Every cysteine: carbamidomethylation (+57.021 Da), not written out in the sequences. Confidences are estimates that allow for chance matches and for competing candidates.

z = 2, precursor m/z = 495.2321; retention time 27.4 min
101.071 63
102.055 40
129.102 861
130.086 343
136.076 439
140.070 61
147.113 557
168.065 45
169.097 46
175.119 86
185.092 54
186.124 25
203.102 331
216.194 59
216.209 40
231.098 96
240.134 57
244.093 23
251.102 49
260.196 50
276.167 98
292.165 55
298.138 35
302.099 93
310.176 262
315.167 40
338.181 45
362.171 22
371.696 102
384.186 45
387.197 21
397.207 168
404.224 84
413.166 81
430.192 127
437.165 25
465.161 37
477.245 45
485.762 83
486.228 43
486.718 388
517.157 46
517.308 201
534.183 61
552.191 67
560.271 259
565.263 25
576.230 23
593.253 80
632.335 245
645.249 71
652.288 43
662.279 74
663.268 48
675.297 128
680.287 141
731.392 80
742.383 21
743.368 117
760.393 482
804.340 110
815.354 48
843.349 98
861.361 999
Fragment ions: {"y1+": 147.113, "y2+": 310.176, "y5+": 675.297, "y6+": 804.340, "y7+": 861.361, "b2+": 186.124, "b3+": 315.167, "b5+": 565.263, "b6+": 680.287, "b7+": 843.349, "y1-H2O+": 129.102, "y1-NH3+": 130.086, "y2-H2O+": 292.165, "b2-NH3+": 169.097, "b3-NH3+": 298.138, "b4-H2O+": 384.186, "b6-H2O+": 662.279, "a6+": 652.288, "a7+": 815.354, "parent-H2O++": 486.228, "parent-NH3++": 486.718, "SY internal": 251.102, "GESY internal": 437.165, "imm(E)": 102.055, "imm(Y)": 136.076}
Hits:
- KGESYDYK, near certain
Formula: C44H64N10O16; Calculated monoisotopic mass: 988.4502 Da; Mass error: -0.5 ppm; Matched intensity: 57%; Cleavages seen: 6 of 7; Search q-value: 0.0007; Order taken from the database: S4-Y5

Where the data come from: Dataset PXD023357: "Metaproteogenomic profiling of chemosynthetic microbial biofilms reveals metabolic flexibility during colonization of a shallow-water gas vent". Conditions of this sample: organism: microbial mat metagenome (Epsilon- and Gammaproteobacteria); material: filamentous microbial biofilm; setting: shallow-water marine gas vent, about 3 m depth; extract: total protein, Laemmli buffer and urea, in-gel trypsin digest; method: label-free nanoLC-MS/MS, C18, Q Exactive HF, data-dependent acquisition. The enzyme used for digestion was trypsin.